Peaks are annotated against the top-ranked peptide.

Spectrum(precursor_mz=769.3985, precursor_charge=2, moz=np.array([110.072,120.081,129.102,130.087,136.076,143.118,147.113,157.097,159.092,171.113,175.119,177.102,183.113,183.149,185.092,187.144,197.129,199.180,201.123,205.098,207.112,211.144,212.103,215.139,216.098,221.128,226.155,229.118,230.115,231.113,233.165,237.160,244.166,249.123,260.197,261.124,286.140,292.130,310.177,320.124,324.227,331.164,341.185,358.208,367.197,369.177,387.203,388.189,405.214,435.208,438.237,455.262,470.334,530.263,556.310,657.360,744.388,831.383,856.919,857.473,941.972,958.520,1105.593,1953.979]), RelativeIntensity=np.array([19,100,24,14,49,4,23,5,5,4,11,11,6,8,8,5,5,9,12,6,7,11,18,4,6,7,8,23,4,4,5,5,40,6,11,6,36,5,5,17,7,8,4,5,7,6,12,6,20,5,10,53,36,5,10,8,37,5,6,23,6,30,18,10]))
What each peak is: 120.081 is imm(F) | 455.262 is y4 | 244.166 is y2 | 744.388 is y7 | 286.140 is b3 | 958.520 is y9 | 129.102 is y1-18 | 857.473 is y8 | 229.118 is b2 | 147.113 is y1 | 1105.593 is y10 | 212.103 is PN internal | 320.124 is DGF internal | 130.087 is y1-17 | 201.123 is a2 | 177.102 is GF-28 internal | 556.310 is y5 | 438.237 is y4-17 | 657.360 is y6 | 226.155 is y2-18 | 221.128 is FT-28 internal | 205.098 is GF internal | 249.123 is FT internal | 358.208 is y3 | 187.144 is TI-28 internal | 197.129 is TI-18 internal | 341.185 is y3-17 | 215.139 is TI internal | 231.113 is FT-18 internal
Peptide candidates:
  LDGFFTISTTPNPK 99%
Mods: none | Chemical formula: C71H108N16O22 | Monoisotopic mass: 1536.7824 Da | Explained intensity: 63% | Bond coverage: 12 of 13 | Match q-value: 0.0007

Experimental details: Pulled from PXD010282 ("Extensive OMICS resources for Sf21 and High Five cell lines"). Species listed for the study: Spodoptera frugiperda and Trichoplusia ni. Sample details: strain: Sf21; material: cells; extract: tryptic peptides, high pH reversed-phase prefractionated; method: MaxQuant Andromeda peak list, HCD FTMS. The proteins had been digested by trypsin. The peak lists were processed by MaxQuant, which moves fragments of known charge to their 1+ m/z.